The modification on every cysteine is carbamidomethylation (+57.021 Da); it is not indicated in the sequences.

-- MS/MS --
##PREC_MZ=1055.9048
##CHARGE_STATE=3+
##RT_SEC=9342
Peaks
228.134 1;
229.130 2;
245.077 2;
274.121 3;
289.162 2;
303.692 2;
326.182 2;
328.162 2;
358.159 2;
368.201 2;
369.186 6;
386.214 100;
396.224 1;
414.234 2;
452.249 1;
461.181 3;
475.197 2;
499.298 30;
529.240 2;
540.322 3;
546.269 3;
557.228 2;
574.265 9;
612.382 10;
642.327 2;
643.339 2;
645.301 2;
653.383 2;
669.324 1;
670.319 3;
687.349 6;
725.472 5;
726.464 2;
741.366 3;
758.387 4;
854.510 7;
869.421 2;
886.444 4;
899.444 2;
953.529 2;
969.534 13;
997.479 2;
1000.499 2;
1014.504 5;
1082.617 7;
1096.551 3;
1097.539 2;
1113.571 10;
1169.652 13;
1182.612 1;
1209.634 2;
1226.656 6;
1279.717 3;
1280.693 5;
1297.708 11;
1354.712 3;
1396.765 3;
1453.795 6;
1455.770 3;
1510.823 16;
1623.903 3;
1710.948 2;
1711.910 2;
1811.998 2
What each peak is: 289.162 y(3), 386.214 y(4), 499.298 y(5), 612.382 y(6), 725.472 y(7), 854.510 y(8), 969.534 y(9), 1082.617 y(10), 1169.652 y(11), 1297.708 y(12), 1453.795 y(14), 1510.823 y(15), 1623.903 y(16), 1710.948 y(17), 1811.998 y(18), 274.121 b(2), 475.197 b(4), 574.265 b(5), 687.349 b(6), 758.387 b(7), 886.444 b(8), 1014.504 b(9), 1113.571 b(10), 1226.656 b(11), 1354.712 b(12), 1455.770 b(13), 368.201 y(4)-H2O, 369.186 y(4)-NH3, 1280.693 y(12)-NH3, 670.319 b(6)-NH3, 741.366 b(7)-NH3, 869.421 b(8)-NH3, 997.479 b(9)-NH3, 1096.551 b(10)-NH3, 1209.634 b(11)-NH3, 546.269 a(5), 228.134 int QV, 245.077 int DE, 328.162 int AQQ, 358.159 int IDE, 414.234 int SNVL, 461.181 int CSNV
Putative IDs: {"LCSNVLAQQVIQTSLGGVQSIDELLLPGGR": 0.99}
PTMs: only the fixed ones
Monoisotopic mass: 3164.6863 Da
Explained intensity: 88%
Bond coverage: 24 of 29
Taxon: Streptococcus mutans
Measured neutral mass: 3164.693 Da

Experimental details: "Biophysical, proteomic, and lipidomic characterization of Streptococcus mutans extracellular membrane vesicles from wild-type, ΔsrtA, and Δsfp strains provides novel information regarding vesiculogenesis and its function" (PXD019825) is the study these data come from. The sample was taken from Streptococcus mutans serotype C. Sample conditions: material: cytoplasmic membrane; medium: Terleckyj defined medium; genotype: wild type. The peptides come from proteins digested with trypsin. The mass spectrometer was Q Exactive HF.